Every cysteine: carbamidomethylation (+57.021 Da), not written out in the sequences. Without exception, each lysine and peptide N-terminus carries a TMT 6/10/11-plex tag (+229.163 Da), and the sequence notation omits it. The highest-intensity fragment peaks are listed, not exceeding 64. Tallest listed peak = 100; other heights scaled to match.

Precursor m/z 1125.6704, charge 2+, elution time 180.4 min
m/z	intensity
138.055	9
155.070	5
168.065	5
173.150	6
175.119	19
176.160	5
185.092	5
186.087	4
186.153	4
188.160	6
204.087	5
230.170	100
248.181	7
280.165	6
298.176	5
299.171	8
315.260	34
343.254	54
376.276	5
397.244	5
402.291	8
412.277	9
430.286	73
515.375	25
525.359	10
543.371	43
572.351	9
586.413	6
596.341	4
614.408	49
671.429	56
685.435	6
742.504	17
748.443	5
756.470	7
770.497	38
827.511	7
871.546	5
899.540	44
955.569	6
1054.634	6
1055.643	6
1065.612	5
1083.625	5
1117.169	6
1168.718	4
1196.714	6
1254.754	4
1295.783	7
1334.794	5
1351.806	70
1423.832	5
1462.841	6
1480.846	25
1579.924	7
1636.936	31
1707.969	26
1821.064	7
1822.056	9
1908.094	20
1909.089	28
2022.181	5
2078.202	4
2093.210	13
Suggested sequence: ISLAGVEPSLVQAALGQLVR
Assignment confidence: 0.99
Molecular formula: C98[13C]4H177N26[15N]O29
Calculated monoisotopic mass: 2249.3310 Da
Mass error: -2.1 ppm
Source protein: Papilin (PAPLN, O95428)
Position in protein: 909-928
Species: Homo sapiens
Identified fragments: 175.119 y(1); 185.092 int(PS); 186.087 int(GQ); 230.170 whole tag; 280.165 int(PSL-H2O); 298.176 int(PSL); 299.171 int(VQA); 315.260 a(1); 343.254 b(1); 397.244 int(PSLV); 402.291 a(2); 412.277 b(2)-H2O; 430.286 b(2); 515.375 a(3); 525.359 b(3)-H2O; 543.371 b(3); 572.351 y(5); 586.413 a(4); 596.341 int(PSLVQA); 614.408 b(4); 671.429 b(5); 685.435 y(6); 742.504 a(6); 756.470 y(7); 770.497 b(6); 827.511 y(8); 871.546 a(7); 899.540 b(7); 955.569 y(9); 1054.634 y(10); 1055.643 y(10) isotope; 1065.612 b(9)-H2O; 1083.625 b(9); 1117.169 parent-NH3++; 1168.718 a(10); 1196.714 b(10); 1254.754 y(12); 1295.783 b(11); 1351.806 y(13); 1423.832 b(12); 1462.841 y(14)-H2O; 1480.846 y(14); 1579.924 y(15); 1636.936 y(16); 1707.969 y(17); 1821.064 y(18); 1822.056 y(18) isotope; 1908.094 y(19); 1909.089 y(19) isotope

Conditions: Organism: Homo sapiens. The sample: material: lung tissue; clinical group: never-smoker lung adenocarcinoma without EGFR or ALK alteration; extract: tryptic peptides, high-pH reversed-phase fraction, global proteome; fraction: 2. Digestion was done with trypsin. Acquisition details: instrument Q Exactive, fragmentation HCD.